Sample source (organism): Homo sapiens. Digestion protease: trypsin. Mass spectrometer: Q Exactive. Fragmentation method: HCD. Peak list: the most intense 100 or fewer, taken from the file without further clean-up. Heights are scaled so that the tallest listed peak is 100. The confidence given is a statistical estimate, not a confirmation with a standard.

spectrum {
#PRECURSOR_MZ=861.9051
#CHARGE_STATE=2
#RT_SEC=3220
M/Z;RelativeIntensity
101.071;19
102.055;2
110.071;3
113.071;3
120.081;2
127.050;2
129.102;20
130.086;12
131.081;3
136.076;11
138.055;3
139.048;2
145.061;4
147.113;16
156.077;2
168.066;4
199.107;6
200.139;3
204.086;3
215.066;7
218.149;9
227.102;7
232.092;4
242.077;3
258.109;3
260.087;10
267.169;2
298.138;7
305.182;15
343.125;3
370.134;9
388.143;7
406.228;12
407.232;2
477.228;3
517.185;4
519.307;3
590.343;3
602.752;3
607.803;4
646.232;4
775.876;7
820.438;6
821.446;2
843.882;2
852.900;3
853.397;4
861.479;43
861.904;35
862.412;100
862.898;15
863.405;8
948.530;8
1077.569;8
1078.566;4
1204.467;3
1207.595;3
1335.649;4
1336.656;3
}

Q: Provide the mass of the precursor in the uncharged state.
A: The neutral mass is 1721.796 Da, from (m/z − 1.00728) × 2.

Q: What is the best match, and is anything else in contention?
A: (cam)-DSQEEEKTEALTSAK (90%)

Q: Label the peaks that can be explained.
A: Imm-Q = 101.071 | Imm-E = 102.055 | y1-H2O = 129.102 | y1-NH3 = 130.086 | a1 = 145.061 | y1 = 147.113 | y2-H2O = 200.139 | y2 = 218.149 | a2 = 232.092 | b2-H2O = 242.077 | internal-QE = 258.109 | b2 = 260.087 | y3 = 305.182 | b3-H2O = 370.134 | b3 = 388.143 | y4 = 406.228 | y4 13C = 407.232 | b4 = 517.185 | y5 = 519.307 | y6 = 590.343 | b10^2 = 602.752 | b5 = 646.232 | y14^2 = 775.876 | y8 = 820.438 | y8 13C = 821.446 | precursor-H2O^2 = 852.900 | precursor-NH3^2 = 853.397 | precursor^2 = 861.904 | y9 = 948.530 | y10 = 1077.569 | y10 13C = 1078.566 | b10 = 1204.467 | y12 = 1335.649 | y12 13C = 1336.656

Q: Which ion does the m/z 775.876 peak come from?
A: m/z 775.876 = y14^2; the last 14 residues (SQEEEKTEALTSAK), charge 2+.

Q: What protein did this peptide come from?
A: Gelsolin (GSN, P06396), residues 714 to 728 (shared; other genes: 1).

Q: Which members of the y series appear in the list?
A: y1, y2, y3, y4, y5, y6, y8, y9, y10, y12 and y14.

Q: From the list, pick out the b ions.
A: b2, b3, b4, b5 and b10.